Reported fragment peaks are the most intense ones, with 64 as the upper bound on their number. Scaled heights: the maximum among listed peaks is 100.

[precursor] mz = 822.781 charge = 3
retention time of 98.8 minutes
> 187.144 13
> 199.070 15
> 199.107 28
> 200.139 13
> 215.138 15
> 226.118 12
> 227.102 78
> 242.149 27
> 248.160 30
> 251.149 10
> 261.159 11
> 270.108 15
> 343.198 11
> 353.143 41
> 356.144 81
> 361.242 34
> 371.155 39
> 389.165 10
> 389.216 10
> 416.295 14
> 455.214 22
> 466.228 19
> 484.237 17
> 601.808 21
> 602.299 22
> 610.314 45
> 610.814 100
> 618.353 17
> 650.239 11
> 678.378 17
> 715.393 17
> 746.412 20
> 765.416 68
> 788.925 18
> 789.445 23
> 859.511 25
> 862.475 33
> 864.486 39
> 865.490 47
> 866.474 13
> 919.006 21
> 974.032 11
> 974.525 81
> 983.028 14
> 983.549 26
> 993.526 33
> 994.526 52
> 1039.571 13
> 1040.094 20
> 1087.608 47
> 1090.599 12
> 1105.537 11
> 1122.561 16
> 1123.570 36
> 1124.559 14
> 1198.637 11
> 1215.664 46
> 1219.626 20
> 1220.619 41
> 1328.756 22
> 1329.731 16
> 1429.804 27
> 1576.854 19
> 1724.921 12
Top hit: ESATLQLFFTLQLDIQSDKIR
ID confidence: secure
Could also be: none found
Modifications: none
Theoretical neutral mass: 2465.3166 Da
Intensity explained: 34%
From protein: Ubiquitin carboxyl-terminal hydrolase 10 (Usp10, P52479)
Taxon: Mus musculus
Residues whose order the peaks leave open: E1-T4, S17-D18, K19-R21
Fragment matches: 199.070: b2-H2O | 200.139: y3-NH3^2 | 270.108: b3-H2O | 343.198: int. TLQ | 371.155: b4-H2O | 389.165: b4 | 389.216: int. QLF | 416.295: y3 | 484.237: b5-H2O | 618.353: y5 | 715.393: y12^2 | 746.412: y6 | 788.925: y13^2 | 859.511: y7 | 862.475: y14^2 | 919.006: y15^2 | 974.032: y16-H2O^2 | 974.525: y8 | 983.028: y16^2 | 1039.571: y17^2 | 1087.608: y9 | 1198.637: y10-NH3 | 1215.664: y10 | 1328.756: y11 | 1429.804: y12 | 1576.854: y13

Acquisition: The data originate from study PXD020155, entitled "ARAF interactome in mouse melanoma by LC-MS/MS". Taxonomy: Mus musculus. Experimental condition: strain: NRAS-mutated mouse melanoma cells; material: cultured melanoma cells; medium: HAM F-12 with 10% fetal bovine serum; extract: anti-ARAF immunoprecipitation, on-bead tryptic digest. Enzymatic digestion was performed using trypsin. Mass spectrometer Q Exactive HF-X, fragmentation HCD.